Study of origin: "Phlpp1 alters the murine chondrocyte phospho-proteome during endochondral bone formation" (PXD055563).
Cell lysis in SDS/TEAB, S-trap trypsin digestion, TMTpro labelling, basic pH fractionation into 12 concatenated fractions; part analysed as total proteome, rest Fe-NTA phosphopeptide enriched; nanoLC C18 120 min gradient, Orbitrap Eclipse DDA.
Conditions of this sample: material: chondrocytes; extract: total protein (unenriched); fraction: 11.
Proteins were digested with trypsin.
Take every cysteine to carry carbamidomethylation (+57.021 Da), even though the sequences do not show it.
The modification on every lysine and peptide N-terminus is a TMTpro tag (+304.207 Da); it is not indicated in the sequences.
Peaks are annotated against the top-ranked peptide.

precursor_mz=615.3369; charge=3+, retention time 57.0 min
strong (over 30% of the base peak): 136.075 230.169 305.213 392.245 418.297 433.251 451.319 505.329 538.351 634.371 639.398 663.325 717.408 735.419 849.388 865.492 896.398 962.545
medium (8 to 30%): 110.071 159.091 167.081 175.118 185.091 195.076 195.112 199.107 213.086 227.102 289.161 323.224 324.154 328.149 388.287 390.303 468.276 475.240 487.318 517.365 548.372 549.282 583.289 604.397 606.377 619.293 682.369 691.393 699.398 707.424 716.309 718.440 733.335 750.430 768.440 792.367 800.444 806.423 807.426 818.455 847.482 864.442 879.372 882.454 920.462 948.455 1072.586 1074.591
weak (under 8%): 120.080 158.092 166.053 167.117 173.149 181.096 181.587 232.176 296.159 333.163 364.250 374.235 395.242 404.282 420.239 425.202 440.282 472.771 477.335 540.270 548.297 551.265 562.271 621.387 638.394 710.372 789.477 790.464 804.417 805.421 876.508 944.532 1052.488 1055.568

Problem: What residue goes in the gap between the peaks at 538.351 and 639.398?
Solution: Gap 101.047: threonine (T), residue mass 101.048.

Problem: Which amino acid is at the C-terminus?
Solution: Residue: lysine (K).

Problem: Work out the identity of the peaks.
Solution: 451.32 is y_1 +K, 538.35 is y_2 +S, 639.40 is y_3 +T, 768.44 is y_4 +E, 865.49 is y_5 +P, 433.25 is y_5^2+, 962.55 is y_6 +P, 392.25 is b_1 +S, 505.33 is b_2 +L, 634.37 is b_3 +E, 735.42 is b_4 +T, 882.45 is b_5 +M(+15.99), 621.39 is y_3-H2O, 750.43 is y_4-H2O, 847.48 is y_5-H2O, 944.53 is y_6-H2O, 472.77 is y_6-H2O^2+, 487.32 is b_2-H2O, 717.41 is b_4-H2O, 818.46 is b_5-CH4SO, 864.44 is b_5-H2O, 364.25 is a_1, 477.34 is a_2, 606.38 is a_3, 707.42 is a_4, 167.12 is PP-CO internal, 195.11 is PP internal, 199.11 is PE-CO internal, 227.10 is PE internal, 324.15 is PPE internal, 328.15 is PET internal, 425.20 is PPET internal, 305.21 is whole tag

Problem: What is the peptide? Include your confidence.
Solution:
1. SLETM(+15.99)PPETSK, near certain

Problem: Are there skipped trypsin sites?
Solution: None.